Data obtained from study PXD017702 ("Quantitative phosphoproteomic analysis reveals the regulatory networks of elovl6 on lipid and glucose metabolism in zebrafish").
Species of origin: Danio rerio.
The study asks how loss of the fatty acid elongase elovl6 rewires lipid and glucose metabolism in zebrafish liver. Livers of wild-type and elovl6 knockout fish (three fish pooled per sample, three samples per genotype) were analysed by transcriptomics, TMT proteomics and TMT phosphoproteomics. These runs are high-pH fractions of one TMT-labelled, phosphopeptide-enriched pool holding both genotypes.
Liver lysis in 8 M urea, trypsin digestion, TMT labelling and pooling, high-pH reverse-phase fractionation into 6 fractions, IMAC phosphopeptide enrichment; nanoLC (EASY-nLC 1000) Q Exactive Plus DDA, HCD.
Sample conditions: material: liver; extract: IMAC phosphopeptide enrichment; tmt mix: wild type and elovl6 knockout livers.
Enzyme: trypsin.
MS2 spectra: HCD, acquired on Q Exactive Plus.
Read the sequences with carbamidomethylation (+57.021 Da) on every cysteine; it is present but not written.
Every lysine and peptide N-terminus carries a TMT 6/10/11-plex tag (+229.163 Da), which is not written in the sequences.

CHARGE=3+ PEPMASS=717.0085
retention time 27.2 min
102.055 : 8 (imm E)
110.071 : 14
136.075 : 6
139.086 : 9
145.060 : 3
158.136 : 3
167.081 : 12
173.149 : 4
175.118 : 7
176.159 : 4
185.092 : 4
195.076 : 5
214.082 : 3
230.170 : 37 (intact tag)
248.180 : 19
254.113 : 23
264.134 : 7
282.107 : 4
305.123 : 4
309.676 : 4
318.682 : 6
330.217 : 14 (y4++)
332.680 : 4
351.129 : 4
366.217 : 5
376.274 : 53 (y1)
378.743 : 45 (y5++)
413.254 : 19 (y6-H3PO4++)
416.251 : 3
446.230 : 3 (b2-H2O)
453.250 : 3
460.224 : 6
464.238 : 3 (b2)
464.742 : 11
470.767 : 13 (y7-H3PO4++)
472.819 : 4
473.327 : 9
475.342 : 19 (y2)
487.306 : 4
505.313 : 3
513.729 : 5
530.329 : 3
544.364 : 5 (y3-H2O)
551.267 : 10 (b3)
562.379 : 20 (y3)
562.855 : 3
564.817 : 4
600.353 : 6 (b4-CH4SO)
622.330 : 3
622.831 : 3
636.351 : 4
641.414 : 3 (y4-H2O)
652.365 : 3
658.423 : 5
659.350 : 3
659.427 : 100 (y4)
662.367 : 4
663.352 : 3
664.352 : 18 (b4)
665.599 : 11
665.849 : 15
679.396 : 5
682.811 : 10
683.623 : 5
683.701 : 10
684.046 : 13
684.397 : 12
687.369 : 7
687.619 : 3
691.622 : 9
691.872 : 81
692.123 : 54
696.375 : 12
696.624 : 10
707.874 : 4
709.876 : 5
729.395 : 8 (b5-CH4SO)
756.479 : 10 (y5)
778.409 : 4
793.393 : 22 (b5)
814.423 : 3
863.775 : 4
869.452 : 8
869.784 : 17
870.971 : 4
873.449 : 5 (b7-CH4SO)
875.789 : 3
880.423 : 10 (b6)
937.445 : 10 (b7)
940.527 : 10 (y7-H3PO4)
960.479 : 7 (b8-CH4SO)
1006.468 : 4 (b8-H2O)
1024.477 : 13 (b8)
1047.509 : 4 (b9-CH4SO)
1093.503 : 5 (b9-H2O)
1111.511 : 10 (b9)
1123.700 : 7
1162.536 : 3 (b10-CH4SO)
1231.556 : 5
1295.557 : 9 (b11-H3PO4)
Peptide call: SM[Oxidation]SIESGSSDS[Phospho]PPSVK
Posterior probability: 99%
Theoretical neutral mass: 2148.0063 Da
Error: -1.2 ppm
Bonds covered: 13 of 15
Species: Danio rerio
Observed mass: 2148.004 Da
Order not shown by the fragments: S1-M2, D10-S11